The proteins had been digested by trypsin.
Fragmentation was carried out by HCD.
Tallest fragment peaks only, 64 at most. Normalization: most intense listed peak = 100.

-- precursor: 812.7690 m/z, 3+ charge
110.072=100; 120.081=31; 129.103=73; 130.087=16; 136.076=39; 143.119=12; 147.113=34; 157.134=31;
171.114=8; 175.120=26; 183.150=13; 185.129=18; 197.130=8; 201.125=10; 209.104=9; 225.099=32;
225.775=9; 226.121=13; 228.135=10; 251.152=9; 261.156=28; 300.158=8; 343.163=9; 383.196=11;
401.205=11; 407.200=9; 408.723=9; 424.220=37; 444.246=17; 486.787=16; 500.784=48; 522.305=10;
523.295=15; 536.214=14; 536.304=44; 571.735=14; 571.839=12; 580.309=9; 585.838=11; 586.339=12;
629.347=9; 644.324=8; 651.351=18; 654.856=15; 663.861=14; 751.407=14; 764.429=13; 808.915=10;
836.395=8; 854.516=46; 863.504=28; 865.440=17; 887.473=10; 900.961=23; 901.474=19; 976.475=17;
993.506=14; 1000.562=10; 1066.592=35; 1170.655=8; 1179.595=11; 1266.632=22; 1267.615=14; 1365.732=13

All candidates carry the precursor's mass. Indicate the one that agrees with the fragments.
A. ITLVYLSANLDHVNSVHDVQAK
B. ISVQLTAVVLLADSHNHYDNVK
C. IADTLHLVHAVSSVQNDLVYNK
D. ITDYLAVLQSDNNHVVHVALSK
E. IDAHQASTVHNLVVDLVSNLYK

Answer: C (IADTLHLVHAVSSVQNDLVYNK).

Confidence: almost certain
Matched peaks:
110.072,imm(H)
129.103,y1-H2O
130.087,y1-NH3
136.076,imm(Y)
143.119,int. AV-CO
147.113,y1
157.134,a2
171.114,int. AV
185.129,b2
209.104,int. HA
228.135,int. VQ
251.152,int. LH
261.156,y2
300.158,b3
343.163,int. NDL
383.196,b4-H2O
401.205,b4
407.200,y3-NH3
424.220,y3
500.784,b9++
523.295,y4
536.304,b10++
585.838,b11++
586.339,b11++ M+1
629.347,b12++
651.351,b6
663.861,b13-H2O++
751.407,y6
764.429,b7
863.504,b8
865.440,y7
900.961,b17++
976.475,y8-NH3
993.506,y8
1000.562,b9
1170.655,b11
1179.595,y10
1266.632,y11